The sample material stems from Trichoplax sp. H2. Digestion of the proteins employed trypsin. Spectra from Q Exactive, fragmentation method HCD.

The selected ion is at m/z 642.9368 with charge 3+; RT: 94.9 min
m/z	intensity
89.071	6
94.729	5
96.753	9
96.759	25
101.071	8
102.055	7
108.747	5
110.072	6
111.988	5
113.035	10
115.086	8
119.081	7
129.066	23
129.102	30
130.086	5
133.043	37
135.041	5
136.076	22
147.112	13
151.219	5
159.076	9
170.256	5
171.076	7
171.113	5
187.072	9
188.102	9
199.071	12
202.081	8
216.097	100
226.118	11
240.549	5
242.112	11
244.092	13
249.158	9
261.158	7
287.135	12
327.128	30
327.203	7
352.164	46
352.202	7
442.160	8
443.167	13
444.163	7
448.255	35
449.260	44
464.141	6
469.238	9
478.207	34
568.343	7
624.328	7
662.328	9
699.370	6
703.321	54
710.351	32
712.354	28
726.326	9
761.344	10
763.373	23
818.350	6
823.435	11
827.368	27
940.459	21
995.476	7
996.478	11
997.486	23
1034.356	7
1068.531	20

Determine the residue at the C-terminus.
The residue is lysine (K).

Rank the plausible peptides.
SPGINYETC(cam)SDPQGC(cam)NK
Estimated probability: 99%

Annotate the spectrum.
101.071 -> imm. Q; 102.055 -> imm. E; 129.102 -> y1-18; 130.086 -> y1-17; 133.043 -> imm. C(cam); 136.076 -> imm. Y; 147.112 -> y1; 242.112 -> b3; 261.158 -> y2; 352.164 -> y6^2+; 443.167 -> PQGC(cam) internal; 464.141 -> TC(cam)SD internal; 469.238 -> b5; 478.207 -> y4; 703.321 -> y6; 761.344 -> b7; 818.350 -> y7

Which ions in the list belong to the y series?
y1, y2, y4, y6 and y7.